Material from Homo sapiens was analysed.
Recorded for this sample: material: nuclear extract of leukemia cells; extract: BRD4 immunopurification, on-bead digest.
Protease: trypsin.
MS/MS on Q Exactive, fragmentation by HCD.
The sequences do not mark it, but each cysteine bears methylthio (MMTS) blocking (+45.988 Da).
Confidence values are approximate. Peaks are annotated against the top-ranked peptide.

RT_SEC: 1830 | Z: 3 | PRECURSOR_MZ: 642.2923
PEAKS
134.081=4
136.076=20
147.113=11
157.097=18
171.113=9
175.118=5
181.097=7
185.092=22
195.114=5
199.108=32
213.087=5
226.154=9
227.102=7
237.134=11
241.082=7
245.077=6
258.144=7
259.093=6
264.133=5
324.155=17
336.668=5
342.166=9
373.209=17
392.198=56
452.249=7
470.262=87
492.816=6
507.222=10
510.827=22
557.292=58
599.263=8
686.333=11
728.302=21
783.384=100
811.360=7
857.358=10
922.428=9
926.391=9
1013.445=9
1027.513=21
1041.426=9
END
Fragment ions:
- 147.113: y1
- 157.097: int. PS-CO
- 171.113: a2
- 181.097: b2-H2O
- 185.092: int. PS
- 195.114: int. PP
- 199.108: b2
- 226.154: int. PK
- 227.102: int. EP
- 241.082: int. EE-H2O
- 245.077: int. ED
- 258.144: a3
- 259.093: int. EE
- 324.155: int. PPE
- 373.209: y3
- 392.198: y7 2+
- 452.249: y4-H2O
- 470.262: y4
- 507.222: b9 2+
- 557.292: y5
- 599.263: int. PKEED
- 686.333: y6
- 728.302: b13 2+
- 783.384: y7
- 811.360: y14-H2O 2+
- 1013.445: b9
Shortlist: {"TPSPKEEDEEPESPPEK": 0.99}
Modified residues: none | Precursor error: -1.8 ppm | Taxon: Homo sapiens | Residues the ladder does not order: T1-P2, S3-E9, P15-E16